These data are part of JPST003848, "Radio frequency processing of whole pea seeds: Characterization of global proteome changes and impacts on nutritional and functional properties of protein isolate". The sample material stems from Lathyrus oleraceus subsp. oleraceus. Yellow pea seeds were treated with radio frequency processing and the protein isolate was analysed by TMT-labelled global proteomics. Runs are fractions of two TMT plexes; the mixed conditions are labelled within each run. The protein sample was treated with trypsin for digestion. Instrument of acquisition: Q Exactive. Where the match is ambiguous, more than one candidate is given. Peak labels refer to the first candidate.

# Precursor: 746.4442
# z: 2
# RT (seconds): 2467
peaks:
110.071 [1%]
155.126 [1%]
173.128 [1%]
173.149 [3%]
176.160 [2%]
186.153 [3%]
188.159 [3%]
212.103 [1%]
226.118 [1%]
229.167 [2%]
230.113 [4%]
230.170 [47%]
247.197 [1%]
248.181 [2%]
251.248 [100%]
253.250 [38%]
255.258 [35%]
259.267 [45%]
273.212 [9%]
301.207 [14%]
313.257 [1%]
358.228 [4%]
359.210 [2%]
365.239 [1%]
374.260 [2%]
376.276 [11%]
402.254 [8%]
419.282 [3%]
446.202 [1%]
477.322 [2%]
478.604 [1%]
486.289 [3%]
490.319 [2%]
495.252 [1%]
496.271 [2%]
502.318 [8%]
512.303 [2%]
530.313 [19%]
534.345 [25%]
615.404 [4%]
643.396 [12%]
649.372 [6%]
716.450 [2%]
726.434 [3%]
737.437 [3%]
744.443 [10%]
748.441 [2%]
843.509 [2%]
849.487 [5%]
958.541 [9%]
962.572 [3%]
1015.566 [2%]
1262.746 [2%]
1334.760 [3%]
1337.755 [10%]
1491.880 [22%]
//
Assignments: {"376.276": "y1 +K[TMT6plex]", "477.322": "y2 +T", "534.345": "y3 +G", "649.372": "y4 +D", "748.441": "y5 +V", "849.487": "y6 +T", "962.572": "y7 +L", "301.207": "b1 +[TMT6plex]-A", "402.254": "b2 +T", "530.313": "b3 +Q", "643.396": "b4 +L", "744.443": "b5 +T", "843.509": "b6 +V", "958.541": "b7 +D", "1015.566": "b8 +G", "512.303": "b3-H2O", "726.434": "b5-H2O", "273.212": "a1", "374.260": "a2", "502.318": "a3", "615.404": "a4", "716.450": "a5", "737.437": "parent-H2O++", "1491.880": "parent", "230.170": "intact tag"}
ID: [TMT6plex]-ATQLTVDGTK[TMT6plex], 99%
Modified residues: a TMT 6/10/11-plex tag on the N-terminus and a TMT 6/10/11-plex tag on K10; Formula: C59[13C]8H116N14[15N]2O21; Calculated mass: 1490.8710 Da; Mass error: +1.9 ppm; Matched intensity: 45%; Bond coverage: 9 of 9; Source protein: Seed biotin-containing protein SBP65 (KIW84_057599, A0A9D4X1H4); Location: 401-410; Protein's organism: Pisum sativum; Neutral mass: 1490.874 Da; Specificity: one end was not made by the enzyme; Order taken from the database: none